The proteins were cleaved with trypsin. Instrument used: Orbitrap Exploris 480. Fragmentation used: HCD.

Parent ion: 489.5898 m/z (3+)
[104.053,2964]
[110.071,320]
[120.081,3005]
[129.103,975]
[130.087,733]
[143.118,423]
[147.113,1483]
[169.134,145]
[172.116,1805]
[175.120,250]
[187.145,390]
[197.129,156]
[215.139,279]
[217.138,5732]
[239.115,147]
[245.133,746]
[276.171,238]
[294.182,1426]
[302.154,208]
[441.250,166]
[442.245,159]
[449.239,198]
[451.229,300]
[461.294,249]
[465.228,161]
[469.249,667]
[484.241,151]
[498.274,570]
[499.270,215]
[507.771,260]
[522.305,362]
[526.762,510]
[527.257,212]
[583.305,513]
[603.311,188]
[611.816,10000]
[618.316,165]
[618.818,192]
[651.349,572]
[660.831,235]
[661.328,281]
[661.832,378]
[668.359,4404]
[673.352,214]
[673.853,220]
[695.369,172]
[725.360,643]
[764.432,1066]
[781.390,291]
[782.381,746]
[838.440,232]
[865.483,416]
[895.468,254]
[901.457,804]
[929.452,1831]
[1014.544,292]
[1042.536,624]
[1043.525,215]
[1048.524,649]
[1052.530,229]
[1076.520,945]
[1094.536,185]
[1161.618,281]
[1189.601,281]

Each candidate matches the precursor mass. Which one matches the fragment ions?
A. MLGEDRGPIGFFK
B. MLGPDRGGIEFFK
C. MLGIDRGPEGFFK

Answer: C
Ion matches (b and y): 10 for A, 10 for B and 13 for C.

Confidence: almost certain
What each peak is:
  104.05 immonium M
  120.08 immonium F
  129.10 y1-H2O
  130.09 y1-NH3
  147.11 y1
  217.14 a2
  245.13 b2
  276.17 y2-H2O
  294.18 y2
  302.15 b3
  441.25 y3
  442.25 internal GIDR
  469.25 y8++
  498.27 y4
  526.76 y9++
  583.31 y10++
  611.82 y11++
  660.83 b12++
  661.33 b12++ iso1
  661.83 b12++ iso2
  668.36 y12++
  781.39 y7